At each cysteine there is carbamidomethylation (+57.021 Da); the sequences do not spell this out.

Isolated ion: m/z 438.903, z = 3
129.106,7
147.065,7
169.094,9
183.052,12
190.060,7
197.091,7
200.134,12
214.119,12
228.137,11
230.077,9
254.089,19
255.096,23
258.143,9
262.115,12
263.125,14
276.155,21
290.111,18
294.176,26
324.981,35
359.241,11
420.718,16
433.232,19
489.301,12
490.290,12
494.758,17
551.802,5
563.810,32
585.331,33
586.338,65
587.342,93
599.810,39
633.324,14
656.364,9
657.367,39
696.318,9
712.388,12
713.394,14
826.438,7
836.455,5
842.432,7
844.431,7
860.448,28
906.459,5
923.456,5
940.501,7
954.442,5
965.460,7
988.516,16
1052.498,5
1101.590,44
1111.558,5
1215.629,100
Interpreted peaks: 276.16 -> y2; 633.32 -> y5; 860.45 -> y7; 988.52 -> y8; 494.76 -> y8²⁺; 1101.59 -> y9; 1215.63 -> y10; 214.12 -> b2; 258.14 -> y2-H2O; 842.43 -> y7-H2O; 599.81 -> y10-NH3²⁺; 197.09 -> b2-NH3; 433.23 -> precursor-NH3³⁺
Proposed sequence: VNLQNLKNDEK
Assignment confidence: 99%
Modifications: none; Elemental formula: C55H95N17O20; Calculated mass: 1313.6939 Da; Share of listed intensity explained: 34%; Backbone bonds with an ion: 6 of 10; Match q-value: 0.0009; From protein: Leucine zipper protein 2 (LUZP2, A0A8D0WZU1)

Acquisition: Biological source: Sus scrofa domesticus. Sample details: material: spermatozoa. Proteins were cut into peptides with trypsin. Instrument for these spectra: TripleTOF 5600.